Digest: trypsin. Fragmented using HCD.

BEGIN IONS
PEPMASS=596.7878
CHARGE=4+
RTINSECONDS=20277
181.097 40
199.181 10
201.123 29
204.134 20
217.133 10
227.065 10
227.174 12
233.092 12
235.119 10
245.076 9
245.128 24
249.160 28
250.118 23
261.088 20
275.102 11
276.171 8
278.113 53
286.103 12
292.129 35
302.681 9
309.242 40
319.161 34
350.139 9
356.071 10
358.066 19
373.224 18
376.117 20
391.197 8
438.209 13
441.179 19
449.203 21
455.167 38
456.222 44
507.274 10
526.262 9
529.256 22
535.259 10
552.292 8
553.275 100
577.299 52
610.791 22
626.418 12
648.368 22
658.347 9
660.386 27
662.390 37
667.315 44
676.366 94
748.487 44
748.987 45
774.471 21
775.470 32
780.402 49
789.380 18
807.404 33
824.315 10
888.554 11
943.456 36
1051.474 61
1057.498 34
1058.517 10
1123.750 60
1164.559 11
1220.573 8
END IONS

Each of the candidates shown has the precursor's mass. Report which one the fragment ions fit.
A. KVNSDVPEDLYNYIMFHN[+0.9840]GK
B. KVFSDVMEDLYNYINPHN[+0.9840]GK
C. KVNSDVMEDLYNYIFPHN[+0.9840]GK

The answer is B.

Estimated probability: 0.99
What each peak is:
204.134,y2
227.065,ED-H2O internal
235.119,PH internal
245.076,ED internal
250.118,YN-CO internal
261.088,ME internal
278.113,YN internal
319.161,y3
376.117,MED internal
391.197,LYN internal
438.209,y4-H2O
441.179,YNY internal
449.203,VFSD internal
456.222,y4
529.256,y9²⁺
553.275,y5
577.299,b5
610.791,y10²⁺
648.368,a6
658.347,b6-H2O
667.315,y6
676.366,b6
780.402,y7
789.380,y13²⁺
807.404,b7
943.456,y8
1051.474,b9
1057.498,y9
1164.559,b10
1220.573,y10